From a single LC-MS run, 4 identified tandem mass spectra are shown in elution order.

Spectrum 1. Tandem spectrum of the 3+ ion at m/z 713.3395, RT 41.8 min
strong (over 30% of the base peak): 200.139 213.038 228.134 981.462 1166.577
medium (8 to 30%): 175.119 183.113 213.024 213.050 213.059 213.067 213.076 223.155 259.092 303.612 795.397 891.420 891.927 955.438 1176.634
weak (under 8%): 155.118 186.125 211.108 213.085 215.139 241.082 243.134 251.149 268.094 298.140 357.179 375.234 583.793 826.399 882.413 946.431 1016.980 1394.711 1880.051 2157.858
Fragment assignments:
ion	m/z
y1+ +R	175.119
y3+ +SL	375.234
y6+ +YQE	795.397
y8+ +GE	981.462
y10+ +GK	1166.577
y10++	583.793
y14++	826.399
y16++ +EE	955.438
b2+ +NL	228.134
b3+ +E	357.179
y15-NH3++	882.413
y16-H2O++	946.431
b2-NH3+	211.108
a2+	200.139
internal GK	186.125
internal LE-CO	215.139
internal EE-H2O	241.082
internal LE	243.134
internal EE	259.092
Potential peptides:
1. NLEEEENLGKGEYQESLR with an M+1 precursor - very likely, 90%
Species: Homo sapiens

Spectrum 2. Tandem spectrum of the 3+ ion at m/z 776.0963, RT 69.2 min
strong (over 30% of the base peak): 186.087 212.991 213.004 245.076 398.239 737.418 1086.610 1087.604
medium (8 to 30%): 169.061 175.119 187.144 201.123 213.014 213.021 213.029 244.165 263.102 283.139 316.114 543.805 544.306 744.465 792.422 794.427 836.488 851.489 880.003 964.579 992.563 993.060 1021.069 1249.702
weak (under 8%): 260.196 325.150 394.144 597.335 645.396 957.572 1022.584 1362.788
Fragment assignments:
ion	m/z
y2+ +PK	244.165
y4+ +PG	398.239
y7+ +PLE	737.418
y8+ +V	836.488
y9+ +K	964.579
y12+ +EGV	1249.702
y13+ +L	1362.788
y16++ +PLE	851.489
y17++ +G	880.003
y20++ +PGA	992.563
y21++ +G	1021.069
b2+ +GQ	186.087
b2-NH3+	169.061
b4-NH3+	325.150
internal GPGA	283.139
y20++ M+1	993.060
Potential peptides:
1. GQVGPGAGPLELEGVKVPLEPGPK with an M+1 precursor - very likely, 90%
Species: Homo sapiens

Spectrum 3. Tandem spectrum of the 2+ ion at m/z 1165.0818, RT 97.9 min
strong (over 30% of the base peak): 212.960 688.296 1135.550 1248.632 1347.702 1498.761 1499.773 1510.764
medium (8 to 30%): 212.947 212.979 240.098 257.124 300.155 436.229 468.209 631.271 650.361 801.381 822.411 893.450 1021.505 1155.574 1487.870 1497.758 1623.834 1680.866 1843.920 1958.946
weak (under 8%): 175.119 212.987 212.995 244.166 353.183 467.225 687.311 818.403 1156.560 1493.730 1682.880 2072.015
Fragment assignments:
ion	m/z
y1+ +R	175.119
y3+ +FN	436.229
y5+ +TI	650.361
y7+ +GD	822.411
y8+ +A	893.450
y9+ +Q	1021.505
y10+ +N	1135.550
y11+ +I	1248.632
y12+ +V	1347.702
y13+ +Y	1510.764
y14+ +I	1623.834
y15+ +G	1680.866
y16+ +Y	1843.920
y17+ +D	1958.946
b2+ +QQ	257.124
b7+	818.403
y13-NH3+	1493.730
b2-NH3+	240.098
b3-NH3+	353.183
b4-H2O+	467.225
b4-NH3+	468.209
b5-NH3+	631.271
b6-H2O+	687.311
b6-NH3+	688.296
b7-NH3+	801.381
precursor-H2O++	1155.574
Potential peptides:
1. QQLDYGIYVINQAGDTIFNR with an M+1 precursor - very likely, 90%
Species: Homo sapiens

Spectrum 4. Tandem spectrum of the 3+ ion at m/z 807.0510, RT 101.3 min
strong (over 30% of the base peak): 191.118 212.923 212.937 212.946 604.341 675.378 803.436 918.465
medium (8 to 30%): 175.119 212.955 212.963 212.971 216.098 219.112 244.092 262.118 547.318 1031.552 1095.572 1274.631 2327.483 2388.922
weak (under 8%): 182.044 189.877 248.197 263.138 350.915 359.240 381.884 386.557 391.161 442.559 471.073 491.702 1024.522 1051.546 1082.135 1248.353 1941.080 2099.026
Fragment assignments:
ion	m/z
y1+ +R	175.119
y3+ +LA	359.240
y5+ +ST	547.318
y6+ +G	604.341
y7+ +A	675.378
y8+ +Q	803.436
y9+ +D	918.465
y10+ +L	1031.552
y12+ +NE	1274.631
b2+ +AF	219.112
a2+	191.118
internal AGS	216.098
internal NE	244.092
internal FN	262.118
internal FNE	391.161
Potential peptides:
1. AFEYNMQIFNELDQAGSTLAR with an M+1 precursor - very likely, 90%
Species: Homo sapiens

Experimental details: Source species: Homo sapiens. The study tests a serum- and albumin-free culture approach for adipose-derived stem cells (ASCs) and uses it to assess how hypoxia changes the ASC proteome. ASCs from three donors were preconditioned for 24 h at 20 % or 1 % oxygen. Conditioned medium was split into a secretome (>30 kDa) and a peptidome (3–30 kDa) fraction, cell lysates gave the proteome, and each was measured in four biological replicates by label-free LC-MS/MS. Experimental condition: strain: primary adipose-derived stem cells; medium: StemPro E8 serum- and albumin-free medium; time: 24 h preconditioning; method: nanoUPLC C18 reversed phase, Q Exactive Plus, positive mode, label-free. Peptides were produced with trypsin as the protease. MS/MS fragmentation: HCD.